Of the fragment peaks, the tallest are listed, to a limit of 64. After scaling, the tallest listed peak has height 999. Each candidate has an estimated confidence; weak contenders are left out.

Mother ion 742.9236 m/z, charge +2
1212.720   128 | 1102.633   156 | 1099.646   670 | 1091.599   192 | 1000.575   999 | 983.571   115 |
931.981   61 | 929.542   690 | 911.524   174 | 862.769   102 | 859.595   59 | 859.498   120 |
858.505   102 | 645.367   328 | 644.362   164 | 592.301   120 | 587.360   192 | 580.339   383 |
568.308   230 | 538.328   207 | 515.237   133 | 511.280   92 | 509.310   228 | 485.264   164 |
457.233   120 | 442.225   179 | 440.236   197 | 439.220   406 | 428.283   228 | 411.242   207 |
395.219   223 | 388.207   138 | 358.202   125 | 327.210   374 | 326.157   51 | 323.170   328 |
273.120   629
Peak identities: 587.36: y5 | 644.36: y6 | 858.51: y8 | 929.54: y9 | 1000.58: y10 | 1099.65: y11 | 1212.72: y12 | 273.12: b3 | 485.26: b5 | 911.52: y9-H2O
Suggested sequence: SANLVAATLGAILN(+0.98)R - probable, 90%
Theoretical neutral mass: 1483.8358 Da | Bonds covered: 7 of 14 | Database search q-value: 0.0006 | Measured neutral mass: 1483.833 Da | Stretches of unproven order: S1-N3, T8-L9, A11-R15

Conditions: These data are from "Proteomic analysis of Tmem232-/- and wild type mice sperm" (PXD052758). The sample originates from Mus musculus. Sample conditions: material: sperm from caudal epididymis; time: 8 weeks old; multiplexed genotypes: Tmem232 knockout and wild type. The protease here was trypsin. These spectra were measured on timsTOF Pro. The peak lists were processed by MaxQuant, which moves fragments of known charge to their 1+ m/z.